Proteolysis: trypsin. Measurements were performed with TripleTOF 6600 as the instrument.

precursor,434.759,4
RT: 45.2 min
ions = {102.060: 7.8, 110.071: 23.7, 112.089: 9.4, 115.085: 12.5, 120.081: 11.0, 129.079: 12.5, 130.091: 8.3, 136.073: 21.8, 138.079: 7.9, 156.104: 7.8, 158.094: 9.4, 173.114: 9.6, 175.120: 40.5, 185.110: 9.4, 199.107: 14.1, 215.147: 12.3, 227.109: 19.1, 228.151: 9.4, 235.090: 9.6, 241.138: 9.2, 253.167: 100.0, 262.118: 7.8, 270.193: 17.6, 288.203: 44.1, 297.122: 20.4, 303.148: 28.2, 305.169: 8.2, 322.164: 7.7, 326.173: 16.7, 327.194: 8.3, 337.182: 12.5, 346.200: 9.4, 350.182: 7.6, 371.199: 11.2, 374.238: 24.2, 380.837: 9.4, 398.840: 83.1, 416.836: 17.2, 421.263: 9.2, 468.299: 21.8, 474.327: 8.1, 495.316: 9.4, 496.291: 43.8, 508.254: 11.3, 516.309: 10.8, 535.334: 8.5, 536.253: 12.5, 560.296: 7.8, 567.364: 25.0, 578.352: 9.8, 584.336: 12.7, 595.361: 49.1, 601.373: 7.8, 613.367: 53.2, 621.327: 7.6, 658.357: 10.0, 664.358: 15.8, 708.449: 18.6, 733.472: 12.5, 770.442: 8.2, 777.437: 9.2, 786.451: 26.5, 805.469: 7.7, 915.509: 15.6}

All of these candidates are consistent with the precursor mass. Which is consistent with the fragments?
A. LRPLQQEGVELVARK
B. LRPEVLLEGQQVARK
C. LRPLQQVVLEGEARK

Final answer: B, LRPEVLLEGQQVARK.

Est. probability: 99%
Identified fragments: 112.089 Imm-R-NH3, 175.120 b3-H2O++, 253.167 b2-NH3, 270.193 b2, 326.173 internal PEV, 468.299 a4, 496.291 b4, 567.364 a5, 595.361 b5, 601.373 y5, 708.449 b6, 786.451 y7, 915.509 y8